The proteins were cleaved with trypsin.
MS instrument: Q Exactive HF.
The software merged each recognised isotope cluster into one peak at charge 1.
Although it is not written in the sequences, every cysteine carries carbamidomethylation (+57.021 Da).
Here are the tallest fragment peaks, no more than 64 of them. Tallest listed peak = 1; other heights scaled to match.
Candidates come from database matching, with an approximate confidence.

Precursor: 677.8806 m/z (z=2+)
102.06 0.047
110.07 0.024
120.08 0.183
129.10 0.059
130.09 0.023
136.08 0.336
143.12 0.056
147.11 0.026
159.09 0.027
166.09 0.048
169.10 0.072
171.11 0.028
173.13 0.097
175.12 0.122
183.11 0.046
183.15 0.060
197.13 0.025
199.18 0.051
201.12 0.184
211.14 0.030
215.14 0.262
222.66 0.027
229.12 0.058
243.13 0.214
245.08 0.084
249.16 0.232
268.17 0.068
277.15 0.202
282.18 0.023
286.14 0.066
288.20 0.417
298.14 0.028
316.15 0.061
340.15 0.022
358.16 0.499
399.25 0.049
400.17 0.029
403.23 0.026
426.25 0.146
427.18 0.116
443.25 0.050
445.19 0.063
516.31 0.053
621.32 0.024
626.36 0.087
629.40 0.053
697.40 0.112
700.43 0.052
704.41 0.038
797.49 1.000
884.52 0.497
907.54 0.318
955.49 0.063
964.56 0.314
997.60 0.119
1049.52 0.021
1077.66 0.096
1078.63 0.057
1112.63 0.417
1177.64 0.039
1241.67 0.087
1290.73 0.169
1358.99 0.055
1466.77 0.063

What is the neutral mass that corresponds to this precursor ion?
The m/z less the proton mass (1.00728), all multiplied by 2, is 1353.747 Da.

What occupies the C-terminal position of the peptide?
Arginine, R.

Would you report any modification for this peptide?
No, there is none to report.

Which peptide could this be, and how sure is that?
#1 IEDLSPALLDLR, 99%

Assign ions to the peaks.
102.06 = imm(E); 169.10 = int. PA; 173.13 = int. LS-CO; 175.12 = y_1; 183.11 = int. LS-H2O; 201.12 = int. LS; 215.14 = a_2; 229.12 = int. DL; 243.13 = b_2; 245.08 = int. ED; 282.18 = int. PAL; 288.20 = y_2; 298.14 = int. DLS-H2O; 316.15 = int. DLS; 340.15 = b_3-H2O; 358.16 = b_3; 399.25 = y_7^2; 403.23 = y_3; 445.19 = int. EDLS; 516.31 = y_4; 629.40 = y_5; 700.43 = y_6; 797.49 = y_7; 884.52 = y_8; 997.60 = y_9; 1112.63 = y_10; 1241.67 = y_11

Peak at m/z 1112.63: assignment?
The peak at m/z 1112.63 is the ion y_10, which here means the last 10 residues (DLSPALLDLR), charge 1+.

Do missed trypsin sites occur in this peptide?
It has none.